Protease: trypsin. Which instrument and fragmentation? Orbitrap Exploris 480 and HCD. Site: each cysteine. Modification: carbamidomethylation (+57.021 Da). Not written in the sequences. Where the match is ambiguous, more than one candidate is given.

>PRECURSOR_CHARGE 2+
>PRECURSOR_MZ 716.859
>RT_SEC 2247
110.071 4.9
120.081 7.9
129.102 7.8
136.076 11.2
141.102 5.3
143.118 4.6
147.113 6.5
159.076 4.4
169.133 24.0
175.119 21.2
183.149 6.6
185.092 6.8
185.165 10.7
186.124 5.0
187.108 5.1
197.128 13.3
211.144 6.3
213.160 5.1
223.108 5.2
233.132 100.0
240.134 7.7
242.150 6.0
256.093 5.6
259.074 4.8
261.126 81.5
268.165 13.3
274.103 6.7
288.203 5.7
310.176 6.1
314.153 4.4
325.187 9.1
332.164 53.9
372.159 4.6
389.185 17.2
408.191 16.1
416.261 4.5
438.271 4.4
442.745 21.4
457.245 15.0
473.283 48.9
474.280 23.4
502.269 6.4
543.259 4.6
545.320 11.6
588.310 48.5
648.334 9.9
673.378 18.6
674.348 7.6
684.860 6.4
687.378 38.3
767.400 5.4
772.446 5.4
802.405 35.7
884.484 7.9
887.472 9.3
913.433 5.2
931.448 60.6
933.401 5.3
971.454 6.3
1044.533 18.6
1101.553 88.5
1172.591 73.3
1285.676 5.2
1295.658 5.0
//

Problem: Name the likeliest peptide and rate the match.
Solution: M[+15.9949]LAGLEDVN[+0.9840]GGAIR, probability 0.99

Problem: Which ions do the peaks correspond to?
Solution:
* 175.119 = y1
* 197.128 = b2-CH4SO
* 233.132 = a2
* 242.150 = internal LAG
* 261.126 = b2
* 268.165 = b3-CH4SO
* 288.203 = y2
* 314.153 = b3-H2O
* 325.187 = b4-CH4SO
* 332.164 = b3
* 389.185 = b4
* 416.261 = y4
* 438.271 = b5-CH4SO
* 473.283 = y5
* 502.269 = b5
* 588.310 = y6
* 684.860 = p-CH4SO^2+
* 687.378 = y7
* 802.405 = y8
* 913.433 = y9-H2O
* 931.448 = y9
* 1044.533 = y10
* 1101.553 = y11
* 1172.591 = y12
* 1285.676 = y13